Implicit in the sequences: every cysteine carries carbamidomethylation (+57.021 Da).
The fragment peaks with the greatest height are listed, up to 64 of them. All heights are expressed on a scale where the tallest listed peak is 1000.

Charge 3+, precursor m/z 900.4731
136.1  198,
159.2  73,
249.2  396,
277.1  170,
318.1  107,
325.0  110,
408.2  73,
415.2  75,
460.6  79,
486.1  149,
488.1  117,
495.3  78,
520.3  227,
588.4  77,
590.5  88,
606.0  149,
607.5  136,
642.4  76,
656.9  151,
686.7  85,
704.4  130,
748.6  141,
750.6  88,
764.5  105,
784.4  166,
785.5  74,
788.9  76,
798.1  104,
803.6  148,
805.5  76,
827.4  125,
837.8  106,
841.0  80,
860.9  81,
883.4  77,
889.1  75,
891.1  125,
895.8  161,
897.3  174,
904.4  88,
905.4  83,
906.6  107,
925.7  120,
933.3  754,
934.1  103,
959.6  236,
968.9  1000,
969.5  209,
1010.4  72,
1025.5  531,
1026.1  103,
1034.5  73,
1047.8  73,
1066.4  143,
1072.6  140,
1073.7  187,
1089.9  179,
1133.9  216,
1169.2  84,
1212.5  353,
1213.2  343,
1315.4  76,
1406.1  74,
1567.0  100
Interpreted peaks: 803.6 y7, 959.6 y9 +GV, 1072.6 y10 +L, 748.6 y15++, 1567.0 y16 +A, 904.4 y18++ +QL, 933.3 y19++ +G, 968.9 y20++ +A, 1025.5 y21++ +I, 1089.9 y22++ +E, 1212.5 y25++ +SAS, 277.1 b2 +YL, 764.5 b7, 895.8 y18-H2O++, 805.5 b17-H2O++, 249.2 a2, 136.1 Y immonium
Interpretation: YLSASEIAGQLASGAAHLGVTGEDLIR 0.90
Molecular formula: C117H191N33O40 | Precursor mass error: +1.8 ppm | Share of listed intensity explained: 47% | Cleavages seen: 11 of 26 | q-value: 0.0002 | Protein: ATP phosphoribosyltransferase (hisG, A0A1P8QWN9) | Protein positions: 54-80 | Observed mass: 2698.397 Da | Order not fixed by the main ion series: Y1-L2, S3-S5, Q10-L11, S13-H17, G19-V20, T21-R27

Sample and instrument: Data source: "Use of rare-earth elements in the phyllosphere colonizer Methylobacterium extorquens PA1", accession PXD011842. Sample from Methylorubrum extorquens PA1. Conditions of this sample: strain: PA1; material: bacterial cells. Digested with trypsin. MS/MS on Orbitrap Fusion, fragmentation by HCD. The fragment scans are low resolution (about ±0.5 m/z).